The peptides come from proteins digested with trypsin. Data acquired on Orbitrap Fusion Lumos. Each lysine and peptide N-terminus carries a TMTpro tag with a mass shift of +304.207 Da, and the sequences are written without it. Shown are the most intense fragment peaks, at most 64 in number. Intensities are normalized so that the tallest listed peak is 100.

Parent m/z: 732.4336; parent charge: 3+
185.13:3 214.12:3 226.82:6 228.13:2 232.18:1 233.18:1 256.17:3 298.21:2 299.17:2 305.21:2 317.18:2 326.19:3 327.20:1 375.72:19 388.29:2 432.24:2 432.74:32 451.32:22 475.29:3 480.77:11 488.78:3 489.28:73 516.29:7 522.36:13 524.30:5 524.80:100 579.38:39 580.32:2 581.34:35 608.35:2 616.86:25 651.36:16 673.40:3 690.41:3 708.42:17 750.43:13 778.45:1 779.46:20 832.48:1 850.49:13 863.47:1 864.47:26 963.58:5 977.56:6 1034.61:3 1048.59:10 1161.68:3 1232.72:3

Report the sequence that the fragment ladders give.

A precursor at m/z 732.4336 with charge 3+ means a neutral mass of 2194.279 Da.

y series read C-terminus first; origin at water plus a proton (19.018):
y1 451.32: +432.30 = K(+304.21)
y2 522.36: +71.04 = A
y3 579.38: +57.02 = G
y4 708.42: +129.04 = E
y5 779.46: +71.04 = A
y6 850.49: +71.03 = A
y7 963.58: +113.09 = L/I
y8 1034.61: +71.03 = A
Last y -> MH+ (whole peptide): 1160.68 = a gap, left open

Stepping through the b ions from the N-terminus, beginning from a proton (1.007):
b ion 580.32: +579.31 = possibly M(+15.99) + Q, after taking off the terminal +304.21 (order not shown)
b ion 651.36: +71.04 = A
b ion 750.43: +99.07 = V
b ion 864.47: +114.04 = N
b ion 977.56: +113.09 = L/I
b ion 1048.59: +71.03 = A
b ion 1161.68: +113.09 = L/I
b ion 1232.72: +71.04 = A

So far the sequence reads [gap 579.31]AVNLALALAAEGAK, with masses in place of the unread parts. Any L could be I.

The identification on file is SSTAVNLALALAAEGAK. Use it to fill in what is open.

[TMTpro]-SST accounts for the 579.31 gap (calc. 579.319).
The peptide's calculated mass is 2194.282 Da.

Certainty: very strong
Peak assignments: 256.17 (int ALA), 298.21 (int LAL), 299.17 (int NLA), 305.21 (cleaved tag), 327.20 (int VNL), 451.32 (y1), 522.36 (y2), 579.38 (y3), 580.32 (b3), 651.36 (b4), 690.41 (y4-H2O), 708.42 (y4), 750.43 (b5), 779.46 (y5), 832.48 (y6-H2O), 850.49 (y6), 864.47 (b6), 963.58 (y7), 977.56 (b7), 1034.61 (y8), 1048.59 (b8), 1161.68 (b9), 1232.72 (b10)